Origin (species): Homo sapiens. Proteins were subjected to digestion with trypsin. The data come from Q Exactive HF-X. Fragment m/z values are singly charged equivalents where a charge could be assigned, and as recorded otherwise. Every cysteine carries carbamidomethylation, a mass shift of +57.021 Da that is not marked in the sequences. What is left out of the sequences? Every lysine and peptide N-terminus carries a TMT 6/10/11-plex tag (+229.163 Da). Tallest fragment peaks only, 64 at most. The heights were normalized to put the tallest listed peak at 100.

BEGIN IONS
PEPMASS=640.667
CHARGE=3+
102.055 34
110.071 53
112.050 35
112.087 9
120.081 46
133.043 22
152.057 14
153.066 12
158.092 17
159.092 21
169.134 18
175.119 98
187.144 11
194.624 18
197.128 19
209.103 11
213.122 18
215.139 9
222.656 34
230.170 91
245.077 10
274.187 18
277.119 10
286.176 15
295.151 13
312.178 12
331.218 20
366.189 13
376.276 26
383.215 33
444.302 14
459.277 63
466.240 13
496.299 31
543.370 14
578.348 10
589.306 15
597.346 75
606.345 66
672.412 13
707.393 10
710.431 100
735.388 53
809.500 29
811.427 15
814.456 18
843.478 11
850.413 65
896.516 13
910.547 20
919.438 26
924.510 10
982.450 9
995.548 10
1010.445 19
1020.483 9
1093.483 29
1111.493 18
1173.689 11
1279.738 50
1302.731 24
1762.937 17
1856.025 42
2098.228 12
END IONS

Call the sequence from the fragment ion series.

Precursor m/z 640.667 at 3+ works out to 1918.979 Da neutral mass.

The y series is read from the C-terminus and starts from water plus a proton (19.018):
y1 175.119: +156.101 = R
y2 312.178: +137.059 = H
y3 383.215: +71.037 = A
y4 496.299: +113.084 = L/I
y5 597.346: +101.047 = T
y6 710.431: +113.085 = L/I
y7 809.500: +99.069 = V
y8 910.547: +101.047 = T
The last y ion falls 1009.44 short of MH+, which corresponds to unidentified residues

The b-ion series, read from the N-terminus, with a start of 1.007 (one proton):
b1 331.218: +330.211 = T with the terminal +229.16
b2 459.277: +128.059 = Q
b3 606.345: +147.068 = F
b4 735.388: +129.043 = E
b5 850.413: +115.025 = D
b6 1010.445: +160.032 = C(+57.02)
b7 1111.493: +101.048 = T

Answer: the peptide is TQFEDCTVLTIAHR, with calculated mass 1918.977 Da. The mass differences alone cannot distinguish L from I.

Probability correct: 99%
Annotation:
E immonium: 102.055
H immonium: 110.071
R-NH3 immonium: 112.087
F immonium: 120.081
C(cam) immonium: 133.043
y1-NH3: 158.092
y1: 175.119
int. LT-CO: 187.144
int. LT-H2O: 197.128
int. AH: 209.103
int. LT: 215.139
cleaved tag: 230.170
int. ED: 245.077
int. FE: 277.119
int. TIA: 286.176
y2-NH3: 295.151
y2: 312.178
b1: 331.218
y3-NH3: 366.189
y3: 383.215
b2: 459.277
y4: 496.299
a3: 578.348
y5: 597.346
b3: 606.345
a4: 707.393
y6: 710.431
b4: 735.388
y7: 809.500
b5: 850.413
y8: 910.547
a6: 982.450
b6: 1010.445
b7-H2O: 1093.483
b7: 1111.493